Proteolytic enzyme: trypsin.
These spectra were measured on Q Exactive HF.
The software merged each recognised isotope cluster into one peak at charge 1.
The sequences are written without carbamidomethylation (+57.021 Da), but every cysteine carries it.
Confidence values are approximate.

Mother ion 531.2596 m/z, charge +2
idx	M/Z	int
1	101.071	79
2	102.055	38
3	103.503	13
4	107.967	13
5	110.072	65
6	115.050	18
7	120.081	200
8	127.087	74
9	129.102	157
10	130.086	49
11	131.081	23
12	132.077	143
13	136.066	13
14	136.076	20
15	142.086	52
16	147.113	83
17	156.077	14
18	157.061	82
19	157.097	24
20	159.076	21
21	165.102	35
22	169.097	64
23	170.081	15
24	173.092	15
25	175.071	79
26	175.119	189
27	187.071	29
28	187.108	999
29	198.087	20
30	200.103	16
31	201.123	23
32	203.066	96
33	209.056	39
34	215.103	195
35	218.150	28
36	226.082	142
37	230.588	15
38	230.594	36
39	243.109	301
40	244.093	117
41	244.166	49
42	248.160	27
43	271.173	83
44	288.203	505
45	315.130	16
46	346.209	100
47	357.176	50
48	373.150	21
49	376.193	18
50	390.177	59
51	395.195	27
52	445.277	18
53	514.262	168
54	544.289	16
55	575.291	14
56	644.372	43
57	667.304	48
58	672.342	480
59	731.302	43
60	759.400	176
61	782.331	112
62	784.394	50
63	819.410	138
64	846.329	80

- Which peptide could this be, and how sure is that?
  NQFPAQSNR (almost certain)

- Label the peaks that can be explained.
  672.342 = y6, 243.109 = b2, 120.081 = imm F, 175.119 = y1, 226.082 = b2-NH3, 819.410 = y7, 101.071 = imm Q, 390.177 = b3, 373.150 = b3-NH3, 376.193 = y3, 575.291 = y5